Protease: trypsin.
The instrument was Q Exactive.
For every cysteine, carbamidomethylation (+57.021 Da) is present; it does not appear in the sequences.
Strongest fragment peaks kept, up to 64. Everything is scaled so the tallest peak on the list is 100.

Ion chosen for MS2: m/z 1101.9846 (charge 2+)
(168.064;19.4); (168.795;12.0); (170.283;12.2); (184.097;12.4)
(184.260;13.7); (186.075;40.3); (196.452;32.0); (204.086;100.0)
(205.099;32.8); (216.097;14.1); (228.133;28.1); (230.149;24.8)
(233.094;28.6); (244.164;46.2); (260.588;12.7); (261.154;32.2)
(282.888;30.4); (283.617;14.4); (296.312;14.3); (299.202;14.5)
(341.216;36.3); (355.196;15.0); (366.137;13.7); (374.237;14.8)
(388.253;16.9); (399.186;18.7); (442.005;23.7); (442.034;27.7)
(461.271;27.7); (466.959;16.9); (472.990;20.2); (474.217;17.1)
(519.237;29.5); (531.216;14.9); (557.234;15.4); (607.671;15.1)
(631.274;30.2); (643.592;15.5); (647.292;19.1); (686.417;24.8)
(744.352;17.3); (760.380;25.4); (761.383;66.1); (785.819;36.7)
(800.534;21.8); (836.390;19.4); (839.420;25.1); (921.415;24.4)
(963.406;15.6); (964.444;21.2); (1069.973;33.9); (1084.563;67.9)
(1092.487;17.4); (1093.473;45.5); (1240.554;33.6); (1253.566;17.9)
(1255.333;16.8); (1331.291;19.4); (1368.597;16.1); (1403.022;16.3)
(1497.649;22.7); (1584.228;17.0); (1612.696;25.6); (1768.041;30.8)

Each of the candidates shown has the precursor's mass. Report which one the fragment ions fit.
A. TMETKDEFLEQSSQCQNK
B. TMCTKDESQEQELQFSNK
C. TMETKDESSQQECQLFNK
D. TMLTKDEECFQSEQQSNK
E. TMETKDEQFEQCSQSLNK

Option E.

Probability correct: 99%
Peak assignments:
* 205.099 = a2+
* 233.094 = b2+
* 261.154 = y2+
* 374.237 = y3+
* 461.271 = y4+
* 474.217 = int ETKD
* 836.390 = y7+
* 921.415 = y15++
* 963.406 = b8+
* 964.444 = y8+
* 1093.473 = y9+
* 1240.554 = y10+
* 1368.597 = y11+
* 1497.649 = y12+
* 1612.696 = y13+